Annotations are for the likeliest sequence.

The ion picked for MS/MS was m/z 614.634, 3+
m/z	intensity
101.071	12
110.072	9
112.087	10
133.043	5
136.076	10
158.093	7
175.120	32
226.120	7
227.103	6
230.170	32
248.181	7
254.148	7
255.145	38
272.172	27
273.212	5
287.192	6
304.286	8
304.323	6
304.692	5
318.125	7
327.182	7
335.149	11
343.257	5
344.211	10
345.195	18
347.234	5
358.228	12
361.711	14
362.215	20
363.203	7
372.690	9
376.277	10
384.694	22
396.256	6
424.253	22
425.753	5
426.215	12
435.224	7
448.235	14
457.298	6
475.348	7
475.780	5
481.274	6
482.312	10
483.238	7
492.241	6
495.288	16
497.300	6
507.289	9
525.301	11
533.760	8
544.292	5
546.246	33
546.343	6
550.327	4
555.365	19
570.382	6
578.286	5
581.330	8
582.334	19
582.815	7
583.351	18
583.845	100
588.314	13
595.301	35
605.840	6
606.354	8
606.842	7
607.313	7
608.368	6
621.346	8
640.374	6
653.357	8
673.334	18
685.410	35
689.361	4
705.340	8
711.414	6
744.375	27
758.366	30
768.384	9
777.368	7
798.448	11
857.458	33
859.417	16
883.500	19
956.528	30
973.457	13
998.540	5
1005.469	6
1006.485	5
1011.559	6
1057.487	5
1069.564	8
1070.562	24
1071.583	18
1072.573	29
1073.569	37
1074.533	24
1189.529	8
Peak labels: 175.120 y1 | 335.149 y2 | 448.235 y3 | 595.301 y4 | 758.366 y5 | 859.417 y6 | 973.457 y7 | 1189.529 y9 | 287.192 b1 | 424.253 b2 | 525.301 b3 | 653.357 b4 | 327.182 b4^2+ | 768.384 b5 | 384.694 b5^2+ | 435.224 b6^2+ | 492.241 b7^2+ | 158.093 y1-NH3 | 318.125 y2-NH3 | 1057.487 y8-NH3 | 507.289 b3-H2O | 254.148 b3-H2O^2+ | 426.215 b6-H2O^2+ | 483.238 b7-H2O^2+ | 533.760 b8-H2O^2+ | 396.256 a2 | 497.300 a3 | 101.071 imm. Q | 110.072 imm. H | 112.087 imm. R-NH3 | 133.043 imm. C(cam) | 136.076 imm. Y | 230.170 intact tag
Peptide call: (tmt)-GHTQDTNTYFLC(cam)R (high, 99%)
Modified residues: a TMT 6/10/11-plex tag on the N-terminus and carbamidomethylation on C12; Calculated monoisotopic mass: 1840.8729 Da; Intensity explained: 31%; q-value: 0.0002; Stretches of unproven order: none

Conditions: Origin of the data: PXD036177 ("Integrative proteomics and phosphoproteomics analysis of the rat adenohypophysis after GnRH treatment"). The specimen is from Rattus norvegicus. The peptides result from digestion with trypsin. Recorded with HCD fragmentation (instrument: Q Exactive HF).